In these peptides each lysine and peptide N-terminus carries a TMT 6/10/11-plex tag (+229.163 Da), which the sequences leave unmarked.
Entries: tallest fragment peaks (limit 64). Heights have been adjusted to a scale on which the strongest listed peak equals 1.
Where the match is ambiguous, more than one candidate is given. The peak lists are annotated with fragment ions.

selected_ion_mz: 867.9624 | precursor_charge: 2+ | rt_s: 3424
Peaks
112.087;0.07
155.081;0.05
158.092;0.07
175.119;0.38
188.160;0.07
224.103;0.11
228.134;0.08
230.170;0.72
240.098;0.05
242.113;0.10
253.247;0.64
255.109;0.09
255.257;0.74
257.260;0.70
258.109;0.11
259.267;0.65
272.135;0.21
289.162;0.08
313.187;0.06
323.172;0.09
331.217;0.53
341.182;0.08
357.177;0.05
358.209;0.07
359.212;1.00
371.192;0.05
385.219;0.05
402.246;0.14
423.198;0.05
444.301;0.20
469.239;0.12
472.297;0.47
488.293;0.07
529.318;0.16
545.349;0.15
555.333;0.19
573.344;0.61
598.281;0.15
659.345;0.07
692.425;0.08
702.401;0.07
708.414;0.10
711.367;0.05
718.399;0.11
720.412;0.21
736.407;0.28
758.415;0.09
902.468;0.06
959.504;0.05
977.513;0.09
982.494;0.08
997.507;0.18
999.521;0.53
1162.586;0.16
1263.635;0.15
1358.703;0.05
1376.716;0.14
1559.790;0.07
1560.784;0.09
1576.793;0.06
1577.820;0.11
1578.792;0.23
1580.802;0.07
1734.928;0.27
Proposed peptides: unknown

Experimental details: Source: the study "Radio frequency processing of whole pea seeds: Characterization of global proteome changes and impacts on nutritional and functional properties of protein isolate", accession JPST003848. This one is from Lathyrus oleraceus subsp. oleraceus. The protease used was trypsin. Spectrometer: Q Exactive.